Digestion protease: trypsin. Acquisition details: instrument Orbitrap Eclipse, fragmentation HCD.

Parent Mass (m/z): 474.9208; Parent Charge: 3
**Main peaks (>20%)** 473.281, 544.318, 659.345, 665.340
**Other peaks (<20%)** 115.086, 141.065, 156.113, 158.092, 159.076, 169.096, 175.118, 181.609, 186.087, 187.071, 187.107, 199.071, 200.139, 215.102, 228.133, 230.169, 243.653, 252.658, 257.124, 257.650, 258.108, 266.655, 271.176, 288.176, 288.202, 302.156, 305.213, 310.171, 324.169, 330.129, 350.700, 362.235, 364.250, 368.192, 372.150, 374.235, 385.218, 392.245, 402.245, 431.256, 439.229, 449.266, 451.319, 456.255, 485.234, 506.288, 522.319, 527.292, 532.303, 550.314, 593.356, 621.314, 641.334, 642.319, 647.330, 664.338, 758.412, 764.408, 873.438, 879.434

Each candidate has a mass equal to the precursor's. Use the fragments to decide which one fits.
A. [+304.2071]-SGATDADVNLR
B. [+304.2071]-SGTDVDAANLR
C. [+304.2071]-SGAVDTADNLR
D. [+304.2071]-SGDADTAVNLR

Result: B, [+304.2071]-SGTDVDAANLR.

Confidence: 99%
Interpreted peaks: 141.065 is internal-GT-18; 158.092 is y1-17; 159.076 is internal-GT; 175.118 is y1; 186.087 is internal-AN; 187.071 is internal-DA; 187.107 is internal-DV-28; 200.139 is internal-NL-28; 215.102 is internal-DV; 228.133 is internal-NL; 257.124 is internal-AAN; 258.108 is internal-DAA; 271.176 is y2-17; 288.202 is y2; 305.213 is tag ion; 330.129 is internal-DVD; 364.250 is a1; 372.150 is internal-DAAN; 385.218 is y3-17; 392.245 is b1; 402.245 is y3; 431.256 is b2-18; 449.266 is b2; 456.255 is y4-17; 473.281 is y4; 522.319 is a3; 527.292 is y5-17; 532.303 is b3-18; 544.318 is y5; 550.314 is b3; 641.334 is y6-18; 642.319 is y6-17; 647.330 is b4-18; 659.345 is y6; 665.340 is b4; 758.412 is y7; 764.408 is b5; 873.438 is y8; 879.434 is b6